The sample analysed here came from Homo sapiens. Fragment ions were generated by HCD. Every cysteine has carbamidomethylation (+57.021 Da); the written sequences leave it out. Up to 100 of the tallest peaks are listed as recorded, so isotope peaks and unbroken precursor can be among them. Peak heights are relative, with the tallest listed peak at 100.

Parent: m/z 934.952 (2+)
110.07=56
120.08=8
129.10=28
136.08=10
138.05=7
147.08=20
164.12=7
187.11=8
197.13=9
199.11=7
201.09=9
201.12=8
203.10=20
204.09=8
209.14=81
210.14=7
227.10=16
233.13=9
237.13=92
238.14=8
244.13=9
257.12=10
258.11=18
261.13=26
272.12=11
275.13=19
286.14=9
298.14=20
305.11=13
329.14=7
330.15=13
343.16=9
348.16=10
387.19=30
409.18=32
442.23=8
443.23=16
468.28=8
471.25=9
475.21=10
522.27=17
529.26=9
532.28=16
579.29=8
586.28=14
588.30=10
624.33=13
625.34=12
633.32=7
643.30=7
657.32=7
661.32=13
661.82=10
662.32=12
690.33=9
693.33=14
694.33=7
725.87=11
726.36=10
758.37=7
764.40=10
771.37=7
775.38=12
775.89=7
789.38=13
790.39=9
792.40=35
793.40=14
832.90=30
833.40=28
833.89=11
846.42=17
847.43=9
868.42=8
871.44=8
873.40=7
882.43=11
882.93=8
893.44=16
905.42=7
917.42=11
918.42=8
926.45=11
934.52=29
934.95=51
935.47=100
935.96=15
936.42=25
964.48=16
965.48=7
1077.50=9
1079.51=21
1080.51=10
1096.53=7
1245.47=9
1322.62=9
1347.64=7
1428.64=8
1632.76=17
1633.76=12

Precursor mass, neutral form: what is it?
Using (m/z − 1.00728) × 2, the mass is 1867.889 Da.

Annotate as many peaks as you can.
905.42 = y(9); 1077.50 = y(11); 1347.64 = y(14); 1632.76 = y(17); 237.13 = b(2); 409.18 = b(4); 522.27 = b(5); 579.29 = b(6); 693.33 = b(7); 792.40 = b(8); 893.44 = b(9); 964.48 = b(10); 1079.51 = b(11); 1322.62 = b(13); 690.33 = b(14) 2+; 775.38 = b(16) 2+; 832.90 = b(17) 2+; 882.43 = b(18) 2+; 187.11 = y(2)-H2O; 529.26 = y(6)-H2O; 209.14 = a(2); 764.40 = a(8); 934.95 = precursor 2+; 201.12 = int VT; 244.13 = int DK; 272.12 = int VGD; 286.14 = int GDL; 343.16 = int GDLG; 387.19 = int VTAD; 110.07 = immonium H; 210.14 = a(2) 13C; 238.14 = b(2) 13C; 694.33 = b(7) 13C; 775.89 = b(16) 2+ 13C; 793.40 = b(8) 13C; 833.40 = b(17) 2+ 13C; 833.89 = b(17) 2+ 13C2; 882.93 = b(18) 2+ 13C; 965.48 = b(10) 13C; 1080.51 = b(11) 13C; 1633.76 = y(17) 13C

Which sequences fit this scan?
HVGDLGNVTADKDGVADVS
Estimated confidence: 99%

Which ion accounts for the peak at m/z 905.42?
Ion: y(9). m/z: 905.42. Corresponds to the last 9 residues (DKDGVADVS), charge 1+.

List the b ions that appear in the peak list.
b2, b4, b5, b6, b7, b8, b9, b10, b11, b13, b14, b16, b17 and b18.

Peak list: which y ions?
y9, y11, y14 and y17.

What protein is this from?
Superoxide dismutase [Cu-Zn] (SOD1, P00441), residues 81 to 99.